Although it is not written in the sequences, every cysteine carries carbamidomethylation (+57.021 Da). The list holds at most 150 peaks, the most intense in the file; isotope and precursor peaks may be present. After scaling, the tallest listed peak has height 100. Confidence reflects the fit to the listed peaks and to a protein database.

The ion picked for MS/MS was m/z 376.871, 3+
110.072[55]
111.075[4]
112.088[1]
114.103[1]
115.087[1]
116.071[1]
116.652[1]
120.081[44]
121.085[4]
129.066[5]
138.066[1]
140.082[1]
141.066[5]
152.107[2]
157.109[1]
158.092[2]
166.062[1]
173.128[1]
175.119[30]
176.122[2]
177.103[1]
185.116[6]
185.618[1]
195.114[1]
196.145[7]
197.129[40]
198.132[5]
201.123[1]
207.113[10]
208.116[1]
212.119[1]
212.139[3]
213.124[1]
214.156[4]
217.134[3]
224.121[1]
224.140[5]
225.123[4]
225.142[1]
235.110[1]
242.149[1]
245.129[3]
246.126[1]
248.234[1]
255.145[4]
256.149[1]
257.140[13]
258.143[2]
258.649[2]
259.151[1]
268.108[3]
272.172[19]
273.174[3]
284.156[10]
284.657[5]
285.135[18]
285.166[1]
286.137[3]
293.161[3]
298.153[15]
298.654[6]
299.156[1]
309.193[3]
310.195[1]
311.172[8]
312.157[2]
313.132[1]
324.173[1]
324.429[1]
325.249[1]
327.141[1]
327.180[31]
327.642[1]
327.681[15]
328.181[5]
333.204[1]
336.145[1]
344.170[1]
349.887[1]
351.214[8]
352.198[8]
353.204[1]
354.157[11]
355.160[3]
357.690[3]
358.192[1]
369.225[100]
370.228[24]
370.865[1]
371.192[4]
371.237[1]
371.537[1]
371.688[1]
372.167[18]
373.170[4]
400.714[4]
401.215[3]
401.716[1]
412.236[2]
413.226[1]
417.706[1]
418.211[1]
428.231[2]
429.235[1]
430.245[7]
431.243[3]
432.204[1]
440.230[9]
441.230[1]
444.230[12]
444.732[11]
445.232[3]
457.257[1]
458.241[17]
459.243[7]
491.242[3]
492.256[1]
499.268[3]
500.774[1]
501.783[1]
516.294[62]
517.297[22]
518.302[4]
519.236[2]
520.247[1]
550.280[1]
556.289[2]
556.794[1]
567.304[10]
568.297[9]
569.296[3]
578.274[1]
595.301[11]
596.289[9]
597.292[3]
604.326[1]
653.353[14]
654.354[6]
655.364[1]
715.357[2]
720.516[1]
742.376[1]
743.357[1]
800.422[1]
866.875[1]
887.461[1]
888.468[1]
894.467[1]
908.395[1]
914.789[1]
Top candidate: QLSFHFPPR (99%)
Mods: none; Elemental formula: C54H77N15O12; Calculated mass: 1127.5876 Da; Share of listed intensity explained: 80%; Protein: TLD domain-containing protein 2 (TLDC2, A0PJX2); Position in protein: 63-71; Precursor neutral mass: 1127.591 Da; Stretches of unproven order: none
Annotated peaks: 175.119: y1 +R; 272.172: y2 +P; 369.225: y3 +P; 185.116: y3^2; 516.294: y4 +F; 258.649: y4^2; 653.353: y5 +H; 327.180: y5^2; 800.422: y6 +F; 400.714: y6^2; 887.461: y7 +S; 444.230: y7^2; 500.774: y8^2 +L; 242.149: b2 +QL; 157.109: y1-18; 158.092: y1-17; 255.145: y2-17; 351.214: y3-18; 352.198: y3-17; 499.268: y4-17; 492.256: y8-17^2; 224.140: b2-18; 225.123: b2-17; 311.172: b3-18; 312.157: b3-17; 458.241: b4-18; 595.301: b5-18; 596.289: b5-17; 298.153: b5-18^2; 743.357: b6-17; 371.688: b6-18^2; 214.156: a2; 370.865: precursor-18^3; 371.192: precursor-17^3; 173.128: int. LS-28; 195.114: int. PP; 201.123: int. LS; 207.113: int. SF-28; 217.134: int. FP-28; 235.110: int. SF; 245.129: int. FP; 257.140: int. FH-28; 285.135: int. FH; 354.157: int. SFH-18; 372.167: int. SFH; 432.204: int. FHF; 519.236: int. SFHF; 110.072: imm H; 112.088: imm R-17; 120.081: imm F; 111.075: imm H isotope; 121.085: imm F isotope; 176.122: y1 isotope; 185.618: y3^2 isotope; 208.116: int. SF-28 isotope; 225.142: b2-18 isotope; 256.149: y2-17 isotope; 258.143: int. FH-28 isotope; 259.151: y4^2 isotope; 273.174: y2 isotope; 286.137: int. FH isotope; 298.654: b5-18^2 isotope; 299.156: b5-18^2 2nd isotope; 327.681: y5^2 isotope; 328.181: y5^2 2nd isotope; 353.204: y3-17 isotope; 355.160: int. SFH-18 isotope; 370.228: y3 isotope; 373.170: int. SFH isotope; 401.215: y6^2 isotope; 401.716: y6^2 2nd isotope; 444.732: y7^2 isotope; 445.232: y7^2 2nd isotope; 459.243: b4-18 isotope; 517.297: y4 isotope; 518.302: y4 2nd isotope; 597.292: b5-17 isotope; 654.354: y5 isotope; 655.364: y5 2nd isotope; 888.468: y7 isotope

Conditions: The sample under study is from Homo sapiens. Digestion protease: trypsin. Fragmentation was done with HCD.